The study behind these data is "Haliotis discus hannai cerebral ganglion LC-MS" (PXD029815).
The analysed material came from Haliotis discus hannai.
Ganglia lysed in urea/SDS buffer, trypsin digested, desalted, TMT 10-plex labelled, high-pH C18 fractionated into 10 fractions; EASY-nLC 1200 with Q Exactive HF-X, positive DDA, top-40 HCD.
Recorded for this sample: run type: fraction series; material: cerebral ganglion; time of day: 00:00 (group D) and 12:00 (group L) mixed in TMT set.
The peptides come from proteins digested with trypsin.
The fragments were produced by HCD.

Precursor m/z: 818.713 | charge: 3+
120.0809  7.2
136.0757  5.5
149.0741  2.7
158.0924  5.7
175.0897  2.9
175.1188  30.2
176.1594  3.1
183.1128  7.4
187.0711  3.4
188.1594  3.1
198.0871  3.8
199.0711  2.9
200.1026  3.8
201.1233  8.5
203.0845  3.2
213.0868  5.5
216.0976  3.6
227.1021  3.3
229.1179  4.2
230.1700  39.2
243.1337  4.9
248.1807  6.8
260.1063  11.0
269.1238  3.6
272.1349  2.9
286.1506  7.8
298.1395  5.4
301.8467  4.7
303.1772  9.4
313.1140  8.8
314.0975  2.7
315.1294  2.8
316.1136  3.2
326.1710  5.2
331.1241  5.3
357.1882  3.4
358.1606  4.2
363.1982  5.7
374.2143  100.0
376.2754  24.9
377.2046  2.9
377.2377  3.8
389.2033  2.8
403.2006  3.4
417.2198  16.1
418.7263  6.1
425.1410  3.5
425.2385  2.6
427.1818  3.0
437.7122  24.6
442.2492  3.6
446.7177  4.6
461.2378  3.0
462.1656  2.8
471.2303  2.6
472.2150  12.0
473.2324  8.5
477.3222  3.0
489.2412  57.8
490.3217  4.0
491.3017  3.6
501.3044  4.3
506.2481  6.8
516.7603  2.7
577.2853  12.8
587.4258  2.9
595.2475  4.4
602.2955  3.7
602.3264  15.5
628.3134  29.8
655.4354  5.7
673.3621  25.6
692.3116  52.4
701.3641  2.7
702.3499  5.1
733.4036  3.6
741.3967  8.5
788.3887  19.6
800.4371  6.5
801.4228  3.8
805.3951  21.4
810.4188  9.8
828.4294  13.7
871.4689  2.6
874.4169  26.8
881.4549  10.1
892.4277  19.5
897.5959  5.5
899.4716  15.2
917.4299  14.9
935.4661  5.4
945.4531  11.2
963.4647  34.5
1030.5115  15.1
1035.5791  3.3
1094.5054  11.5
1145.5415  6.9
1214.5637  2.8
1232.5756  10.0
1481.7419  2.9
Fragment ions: 158.09 is y1-NH3+ | 175.09 is int. AM-CO | 175.12 is y1+ | 183.11 is int. IS-H2O | 187.07 is int. AD | 198.09 is int. QS-H2O | 200.10 is int. AQ | 201.12 is int. IS | 203.08 is int. AM | 216.10 is int. QS | 229.12 is int. DI | 230.17 is tag ion | 243.13 is int. LE | 260.11 is int. MQ | 286.15 is y2-NH3+ | 303.18 is y2+ | 313.11 is int. QSD-H2O | 315.13 is int. N[Deamidated]AQ | 316.11 is int. EAD | 331.12 is int. QSD | 357.19 is y3-NH3+ | 358.16 is int. DLE | 374.21 is y3+ | 377.20 is b1+ | 403.20 is int. ISAM | 442.25 is b2-CH4SO+ | 462.17 is int. MQSD | 471.23 is y4-H2O+ | 472.22 is y4-NH3+ | 489.24 is y4+ | 506.25 is b2+ | 577.29 is b3+ | 602.33 is y5+ | 628.31 is b4-CH4SO+ | 673.36 is y6+ | 692.31 is b4+ | 741.40 is b5-CH4SO+ | 788.39 is y7+ | 805.40 is b5+ | 828.43 is b6-CH4SO+ | 874.42 is b6-H2O+ | 892.43 is b6+ | 899.47 is b7-CH4SO+ | 917.43 is y8+ | 935.47 is a7+ | 945.45 is b7-H2O+ | 963.46 is b7+ | 1030.51 is y9+ | 1094.51 is b8+ | 1145.54 is y10+ | 1214.56 is y11-H2O+ | 1232.58 is y11+
Suggested sequence: [TMT6plex]-M[Oxidation]EADISAMQSDLEDAIN[Deamidated]AQR (confidence 99%)
Modifications: a TMT 6/10/11-plex tag on the N-terminus, oxidation on M1 and deamidation on N17; Elemental formula: C96[13C]4H165N26[15N]O40S2; Calculated mass: 2453.1253 Da; Explained intensity: 74%; Cleavages seen: 19 of 19; Order not fixed by the main ion series: none